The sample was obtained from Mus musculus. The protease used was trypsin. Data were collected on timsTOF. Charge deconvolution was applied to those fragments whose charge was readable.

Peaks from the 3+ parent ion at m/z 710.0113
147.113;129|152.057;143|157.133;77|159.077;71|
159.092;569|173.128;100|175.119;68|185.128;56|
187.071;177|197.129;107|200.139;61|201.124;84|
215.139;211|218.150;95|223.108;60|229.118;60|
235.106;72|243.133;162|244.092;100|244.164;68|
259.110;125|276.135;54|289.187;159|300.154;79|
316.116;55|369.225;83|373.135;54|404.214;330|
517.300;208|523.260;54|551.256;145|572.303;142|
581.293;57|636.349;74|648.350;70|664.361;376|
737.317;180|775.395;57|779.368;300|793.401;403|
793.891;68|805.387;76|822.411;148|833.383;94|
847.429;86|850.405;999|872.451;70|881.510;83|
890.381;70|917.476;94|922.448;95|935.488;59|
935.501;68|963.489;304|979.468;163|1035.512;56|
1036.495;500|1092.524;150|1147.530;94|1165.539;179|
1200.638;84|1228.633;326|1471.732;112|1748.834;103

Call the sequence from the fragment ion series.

The neutral mass is 2127.012 Da for the 3+ precursor at m/z 710.0113.

y series | from C-terminus | start H2O + H+ (19.018):
y1 147.113: +128.095 = K
y2 218.150: +71.037 = A
y3 289.187: +71.037 = A
y4 404.214: +115.027 = D
y5 517.300: +113.086 = L/I
y6 664.361: +147.061 = F
y7 793.401: +129.040 = perhaps E
y8 922.448: +129.047 = E
y9 979.468: +57.020 = G
y10 1036.495: +57.027 = G
y11 1165.539: +129.044 = E
Last y ion to whole peptide (MH+): 962.48 = a gap, not read here

In the b series, reading runs from the N-terminus and begins at a proton (1.007):
b 300.154: +299.147 = a gap that may be L/I + W (this step gives no order)
b 551.256: +251.102 = a gap that may be H + N (this step gives no order)
b 779.368: +228.112 = a gap that may be D + L/I, or E + V, or M + P (this step gives no order)
b 850.405: +71.037 = A
b 963.489: +113.084 = L/I
b 1092.524: +129.035 = E

These steps get as far as <gap 299.147><gap 251.102><gap 228.112>ALEGGE<gap 129.040>FLDAAK, leaving the gaps open. L is written for L/I.

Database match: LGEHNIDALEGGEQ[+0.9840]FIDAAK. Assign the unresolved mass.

299.147 = LGE (calculated 299.148)
251.102 = HN (calculated 251.102)
228.112 = ID (calculated 228.111)
129.040 = Q[+0.9840] (calculated 129.043)
Peptide mass: 2127.012 Da (calculated).

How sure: 0.98
Fragment annotation: 147.11: y1, 157.13: AL-CO internal, 159.08: GE-CO internal, 185.13: AL internal, 187.07: GE internal, 200.14: y2-H2O, 201.12: y2-NH3, 215.14: LE-CO internal, 218.15: y2, 229.12: ID internal, 243.13: LE internal, 244.09: EGG internal, 276.14: b5++, 289.19: y3, 300.15: b3, 316.12: GEQ[+0.9840] internal, 373.14: EGGE internal, 404.21: y4, 517.30: y5, 523.26: a5, 551.26: b5, 664.36: y6, 775.40: y7-H2O, 779.37: b7, 793.40: y7, 822.41: a8, 833.38: b8-NH3, 850.41: b8, 922.45: y8, 935.49: a9, 963.49: b9, 979.47: y9, 1036.50: y10, 1092.52: b10, 1147.53: y11-H2O, 1165.54: y11